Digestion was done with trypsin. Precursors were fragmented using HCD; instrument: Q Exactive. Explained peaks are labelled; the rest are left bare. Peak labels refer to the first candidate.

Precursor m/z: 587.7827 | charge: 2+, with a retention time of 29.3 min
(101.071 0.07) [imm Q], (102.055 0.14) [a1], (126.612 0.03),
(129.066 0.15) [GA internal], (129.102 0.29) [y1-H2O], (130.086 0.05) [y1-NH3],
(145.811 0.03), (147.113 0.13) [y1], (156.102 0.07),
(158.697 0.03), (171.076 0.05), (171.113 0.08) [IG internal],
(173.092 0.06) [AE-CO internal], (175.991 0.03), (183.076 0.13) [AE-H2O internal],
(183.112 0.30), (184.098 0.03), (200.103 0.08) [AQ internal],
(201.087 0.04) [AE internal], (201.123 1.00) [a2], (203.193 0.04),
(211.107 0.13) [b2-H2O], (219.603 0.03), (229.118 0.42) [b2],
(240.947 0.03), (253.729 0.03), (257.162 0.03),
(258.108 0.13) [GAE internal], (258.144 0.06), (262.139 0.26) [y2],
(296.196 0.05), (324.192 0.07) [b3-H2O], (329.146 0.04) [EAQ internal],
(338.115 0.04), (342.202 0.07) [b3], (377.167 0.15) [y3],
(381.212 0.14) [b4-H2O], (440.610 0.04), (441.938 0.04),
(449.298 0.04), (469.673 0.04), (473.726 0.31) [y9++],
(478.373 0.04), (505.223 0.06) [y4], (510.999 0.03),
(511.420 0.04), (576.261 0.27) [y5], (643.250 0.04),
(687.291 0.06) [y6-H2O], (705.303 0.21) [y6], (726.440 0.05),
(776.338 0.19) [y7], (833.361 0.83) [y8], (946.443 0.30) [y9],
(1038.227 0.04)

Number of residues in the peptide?
Length: 11 residues.

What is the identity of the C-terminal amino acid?
Lysine, i.e. K.

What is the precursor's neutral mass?
Applying (m/z − 1.00728) × 2 yields 1173.551 Da.

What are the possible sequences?
EVIGAEAQDDK
Confidence in the match: 99%

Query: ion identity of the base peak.
What appears at m/z 201.123 is a2, namely the first 2 residues (EV), charge 1+, minus CO.

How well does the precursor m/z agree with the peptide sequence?
Error -0.4 ppm vs. calculated m/z 587.7829.

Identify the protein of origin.
Secreted protein (Bm1_13345, A8P0A7), residues 28 to 38.